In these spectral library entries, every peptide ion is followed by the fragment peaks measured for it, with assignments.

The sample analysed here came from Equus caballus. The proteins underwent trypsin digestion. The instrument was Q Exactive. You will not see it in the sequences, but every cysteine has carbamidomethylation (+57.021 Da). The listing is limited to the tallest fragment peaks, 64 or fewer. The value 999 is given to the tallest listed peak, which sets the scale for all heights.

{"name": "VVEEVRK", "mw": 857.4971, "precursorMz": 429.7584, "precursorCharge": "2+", "ms2": [[110.072, 271], [115.087, 36], [129.103, 61, "y1-H2O"], [130.087, 39, "y1-NH3"], [147.114, 56, "y1"], [158.093, 18], [167.056, 94], [171.150, 999, "a2"], [175.120, 105], [181.109, 59], [199.145, 241, "b2"], [201.124, 89, "int(VE-CO)"], [208.954, 55], [209.104, 81], [229.120, 90, "int(VE)"], [259.093, 30, "int(EE)"], [274.188, 138], [286.188, 52, "y2-NH3"], [303.215, 43, "y2"], [321.684, 101, "y5-H2O 2+"], [330.689, 32, "y5 2+"], [359.030, 209], [380.224, 79, "y6 2+"], [385.257, 32, "y3-NH3"], [402.284, 247, "y3"], [403.231, 44], [479.723, 53], [513.316, 29, "y4-H2O"], [514.264, 74, "int(EEVR)"], [531.327, 215, "y4"], [532.274, 317], [631.343, 77], [642.358, 90, "y5-H2O"], [643.351, 51], [648.370, 38], [660.370, 838, "y5"], [719.406, 34], [720.411, 43], [759.439, 279, "y6"]]}
Certainty: 99%